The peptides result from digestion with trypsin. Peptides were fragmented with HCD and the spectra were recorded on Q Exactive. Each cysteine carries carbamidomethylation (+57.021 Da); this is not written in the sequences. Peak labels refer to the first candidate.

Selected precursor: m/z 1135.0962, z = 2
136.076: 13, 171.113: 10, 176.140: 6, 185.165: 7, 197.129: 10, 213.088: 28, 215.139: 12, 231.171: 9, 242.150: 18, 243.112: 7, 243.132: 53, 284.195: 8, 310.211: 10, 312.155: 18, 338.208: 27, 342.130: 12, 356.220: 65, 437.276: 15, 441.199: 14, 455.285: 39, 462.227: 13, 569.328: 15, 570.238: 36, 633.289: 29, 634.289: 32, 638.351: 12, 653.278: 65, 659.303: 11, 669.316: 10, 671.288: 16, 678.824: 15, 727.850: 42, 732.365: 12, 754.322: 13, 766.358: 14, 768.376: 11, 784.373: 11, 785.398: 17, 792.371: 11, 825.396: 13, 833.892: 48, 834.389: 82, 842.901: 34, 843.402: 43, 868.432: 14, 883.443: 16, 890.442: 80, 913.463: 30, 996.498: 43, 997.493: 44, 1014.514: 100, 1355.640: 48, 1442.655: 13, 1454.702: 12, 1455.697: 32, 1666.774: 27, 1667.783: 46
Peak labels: y2+ = 231.171; b2+ = 243.132; b3+ = 356.220; b4+ = 455.285; b5+ = 569.328; b7+ = 785.398; b8+ = 913.463; b9+ = 1014.514; b12+ = 1355.640; b13+ = 1454.702; y3-H2O+ = 284.195; b3-H2O+ = 338.208; b4-H2O+ = 437.276; b6-H2O+ = 638.351; b7-NH3+ = 768.376; b9-H2O+ = 996.498; b9-NH3+ = 997.493; b15-H2O+ = 1666.774; b15-NH3+ = 1667.783; a2+ = 215.139; int(VA) = 171.113; int(PD) = 213.088; int(VAA) = 242.150; int(PDE) = 342.130; int(PDEV) = 441.199; int(PDEVE) = 570.238; int(PDEVET) = 671.288
Ranking: {"ELIVNSEQTPDEVETLVAAVL": "very high"}
Mods: none
Share of listed intensity explained: 51%
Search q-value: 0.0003
Observed mass: 2268.178 Da
Cleavage: one end was not made by the enzyme